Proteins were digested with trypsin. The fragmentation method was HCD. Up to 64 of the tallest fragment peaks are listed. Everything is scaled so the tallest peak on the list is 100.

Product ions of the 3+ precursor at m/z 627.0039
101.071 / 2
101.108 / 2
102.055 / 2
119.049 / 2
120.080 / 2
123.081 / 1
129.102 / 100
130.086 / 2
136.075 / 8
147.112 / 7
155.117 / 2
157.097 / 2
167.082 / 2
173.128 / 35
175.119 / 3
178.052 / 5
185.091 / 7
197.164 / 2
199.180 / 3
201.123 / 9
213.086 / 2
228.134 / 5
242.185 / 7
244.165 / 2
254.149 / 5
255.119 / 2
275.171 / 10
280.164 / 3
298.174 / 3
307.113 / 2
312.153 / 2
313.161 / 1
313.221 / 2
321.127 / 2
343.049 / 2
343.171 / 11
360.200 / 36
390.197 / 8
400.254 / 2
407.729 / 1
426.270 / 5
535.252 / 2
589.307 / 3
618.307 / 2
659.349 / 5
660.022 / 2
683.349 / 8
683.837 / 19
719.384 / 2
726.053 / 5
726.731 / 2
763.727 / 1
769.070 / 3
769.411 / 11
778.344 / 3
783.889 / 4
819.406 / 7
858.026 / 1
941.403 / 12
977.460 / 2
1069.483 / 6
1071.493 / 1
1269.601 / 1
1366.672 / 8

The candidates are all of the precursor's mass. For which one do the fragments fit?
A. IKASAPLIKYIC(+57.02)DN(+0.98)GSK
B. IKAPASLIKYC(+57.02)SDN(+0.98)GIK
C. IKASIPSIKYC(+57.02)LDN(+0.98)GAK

Option C: IKASIPSIKYC(+57.02)LDN(+0.98)GAK.

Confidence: 99%
Peak labels: 147.11 (y(1)), 275.17 (y(3)), 390.20 (y(4)), 618.31 (y(6)), 778.34 (y(7)), 941.40 (y(8)), 1069.48 (y(9)), 535.25 (y(9) 2+), 1269.60 (y(11)), 1366.67 (y(12)), 683.84 (y(12) 2+), 783.89 (y(14) 2+), 819.41 (y(15) 2+), 589.31 (y(16) 3+), 242.19 (b(2)), 313.22 (b(3)), 400.25 (b(4)), 129.10 (y(1)-H2O), 130.09 (y(1)-NH3), 201.12 (y(2)-NH3), 280.16 (int SIP-H2O), 298.17 (int SIP), 426.27 (int PSIK), 101.11 (imm(K)), 136.08 (imm(Y))